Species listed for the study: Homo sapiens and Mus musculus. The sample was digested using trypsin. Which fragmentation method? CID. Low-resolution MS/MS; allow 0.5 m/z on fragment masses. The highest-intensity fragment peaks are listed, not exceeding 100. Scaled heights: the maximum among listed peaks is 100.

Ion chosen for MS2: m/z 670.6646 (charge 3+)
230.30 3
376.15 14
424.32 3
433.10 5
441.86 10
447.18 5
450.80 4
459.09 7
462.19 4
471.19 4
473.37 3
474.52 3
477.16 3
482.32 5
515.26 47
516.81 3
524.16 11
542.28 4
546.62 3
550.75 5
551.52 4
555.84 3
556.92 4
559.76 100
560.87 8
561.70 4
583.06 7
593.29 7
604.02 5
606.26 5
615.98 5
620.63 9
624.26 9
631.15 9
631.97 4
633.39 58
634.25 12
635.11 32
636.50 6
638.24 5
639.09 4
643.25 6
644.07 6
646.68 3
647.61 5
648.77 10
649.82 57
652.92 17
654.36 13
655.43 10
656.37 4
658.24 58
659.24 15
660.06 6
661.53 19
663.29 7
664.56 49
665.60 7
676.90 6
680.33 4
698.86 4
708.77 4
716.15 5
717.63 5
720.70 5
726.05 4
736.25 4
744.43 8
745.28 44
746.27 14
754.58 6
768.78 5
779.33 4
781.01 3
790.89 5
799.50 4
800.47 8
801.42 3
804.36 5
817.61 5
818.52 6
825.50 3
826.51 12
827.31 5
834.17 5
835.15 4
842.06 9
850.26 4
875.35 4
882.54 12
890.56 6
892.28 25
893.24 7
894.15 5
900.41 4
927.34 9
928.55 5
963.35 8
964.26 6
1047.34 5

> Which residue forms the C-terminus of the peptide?
Arginine, symbol R.

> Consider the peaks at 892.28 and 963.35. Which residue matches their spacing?
The gap comes to 71.07. The residue that fits is alanine (A), residue mass 71.04.

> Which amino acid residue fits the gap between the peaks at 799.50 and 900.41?
Peak-to-peak difference 100.91; matches threonine (T), residue mass 101.05.

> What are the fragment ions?
658.24: y5; 745.28: y6; 892.28: y7; 963.35: y8; 631.15: b4; 799.50: b6; 900.41: b7; 524.16: b8++; 559.76: b9++; 633.39: b10++; 882.54: b7-H2O; 515.26: b8-H2O++; 624.26: b10-H2O++; 664.56: parent-H2O+++; 631.97: b4 13C; 659.24: y5 13C; 746.27: y6 13C; 893.24: y7 13C; 964.26: y8 13C

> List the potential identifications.
(+229.16)-SQDAPATFAFSPEEQR
Reliability: 99%

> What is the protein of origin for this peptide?
Cell surface hyaluronidase (Cemip2, Q5FWI3, Mus musculus), residues 53 to 68.

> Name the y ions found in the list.
y5, y6, y7 and y8.

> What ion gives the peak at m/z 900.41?
The peak at m/z 900.41 is the ion b7, which here means the first 7 residues (SQDAPAT), charge 1+.